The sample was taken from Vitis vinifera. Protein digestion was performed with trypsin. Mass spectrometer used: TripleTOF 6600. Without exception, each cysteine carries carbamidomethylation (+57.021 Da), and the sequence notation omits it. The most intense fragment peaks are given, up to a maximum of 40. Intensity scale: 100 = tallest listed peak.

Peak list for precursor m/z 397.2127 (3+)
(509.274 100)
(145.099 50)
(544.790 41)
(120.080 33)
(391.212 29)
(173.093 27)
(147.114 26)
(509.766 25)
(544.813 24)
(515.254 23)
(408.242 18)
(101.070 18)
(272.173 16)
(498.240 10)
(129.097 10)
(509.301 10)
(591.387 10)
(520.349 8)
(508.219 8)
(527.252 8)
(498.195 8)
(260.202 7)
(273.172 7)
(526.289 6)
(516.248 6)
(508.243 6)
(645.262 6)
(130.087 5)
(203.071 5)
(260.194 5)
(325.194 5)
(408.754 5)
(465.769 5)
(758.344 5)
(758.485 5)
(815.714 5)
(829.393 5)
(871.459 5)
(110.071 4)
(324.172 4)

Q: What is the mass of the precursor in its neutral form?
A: (m/z − 1.00728) × 3 = 1188.616 Da.

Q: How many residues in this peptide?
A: A total of 11 residues.

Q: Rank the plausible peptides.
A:
1. TASDSHAFILK | very strong, 99%

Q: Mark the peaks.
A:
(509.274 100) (y9(2+))
(145.099 50) (a2)
(544.790 41) (y10(2+))
(120.080 33) (immonium F)
(391.212 29) (p-H2O(3+))
(173.093 27) (b2)
(147.114 26) (y1)
(509.766 25) (none)
(544.813 24) (none)
(515.254 23) (none)
(408.242 18) (y7(2+))
(101.070 18) (none)
(272.173 16) (none)
(498.240 10) (none)
(129.097 10) (none)
(509.301 10) (none)
(591.387 10) (y5)
(520.349 8) (y4)
(508.219 8) (none)
(527.252 8) (none)
(498.195 8) (none)
(260.202 7) (none)
(273.172 7) (none)
(526.289 6) (none)
(516.248 6) (none)
(508.243 6) (none)
(645.262 6) (none)
(130.087 5) (y1-NH3)
(203.071 5) (none)
(260.194 5) (y2)
(325.194 5) (none)
(408.754 5) (none)
(465.769 5) (none)
(758.344 5) (none)
(758.485 5) (none)
(815.714 5) (none)
(829.393 5) (none)
(871.459 5) (none)
(110.071 4) (immonium H)
(324.172 4) (none)

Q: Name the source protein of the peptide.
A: Carboxypeptidase (VitviT2T_010461, A0ABY9C8F7), residues 154 to 164; number of other genes with the same peptide: 2.

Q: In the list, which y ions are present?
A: y1, y2, y4, y5, y7, y9 and y10.

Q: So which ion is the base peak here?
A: The signal at m/z 509.274 corresponds to y9(2+), namely the last 9 residues (SDSHAFILK), charge 2+.

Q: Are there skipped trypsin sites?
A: Count: 0.